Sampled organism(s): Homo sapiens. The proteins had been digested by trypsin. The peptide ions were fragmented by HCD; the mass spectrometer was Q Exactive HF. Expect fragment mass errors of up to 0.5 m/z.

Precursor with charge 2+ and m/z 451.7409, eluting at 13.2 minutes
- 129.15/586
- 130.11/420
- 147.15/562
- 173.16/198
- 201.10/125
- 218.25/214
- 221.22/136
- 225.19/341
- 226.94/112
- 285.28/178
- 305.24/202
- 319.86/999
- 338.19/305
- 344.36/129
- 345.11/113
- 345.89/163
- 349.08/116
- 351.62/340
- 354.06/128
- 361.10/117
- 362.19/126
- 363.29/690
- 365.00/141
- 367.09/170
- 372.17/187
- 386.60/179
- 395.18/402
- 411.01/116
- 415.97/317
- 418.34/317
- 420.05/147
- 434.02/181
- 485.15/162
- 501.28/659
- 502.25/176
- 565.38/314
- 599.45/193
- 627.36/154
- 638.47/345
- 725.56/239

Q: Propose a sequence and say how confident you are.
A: LSHM(ox)LSAK 99%

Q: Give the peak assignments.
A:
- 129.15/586 y1-H2O
- 130.11/420 n/a
- 147.15/562 y1
- 173.16/198 a2
- 201.10/125 b2
- 218.25/214 y2
- 221.22/136 n/a
- 225.19/341 n/a
- 226.94/112 n/a
- 285.28/178 n/a
- 305.24/202 y3
- 319.86/999 n/a
- 338.19/305 b3
- 344.36/129 n/a
- 345.11/113 n/a
- 345.89/163 n/a
- 349.08/116 n/a
- 351.62/340 y6²⁺
- 354.06/128 n/a
- 361.10/117 n/a
- 362.19/126 n/a
- 363.29/690 n/a
- 365.00/141 n/a
- 367.09/170 n/a
- 372.17/187 n/a
- 386.60/179 n/a
- 395.18/402 y7²⁺
- 411.01/116 n/a
- 415.97/317 n/a
- 418.34/317 y4
- 420.05/147 n/a
- 434.02/181 n/a
- 485.15/162 b4
- 501.28/659 n/a
- 502.25/176 n/a
- 565.38/314 y5
- 599.45/193 n/a
- 627.36/154 n/a
- 638.47/345 n/a
- 725.56/239 n/a

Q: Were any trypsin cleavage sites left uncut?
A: None.

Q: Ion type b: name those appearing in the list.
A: b2, b3 and b4.

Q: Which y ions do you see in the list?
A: y1, y2, y3, y4, y5, y6 and y7.

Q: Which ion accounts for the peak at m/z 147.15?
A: The peak at m/z 147.15 is assigned to y1, which represents the last residue (K), charge 1+.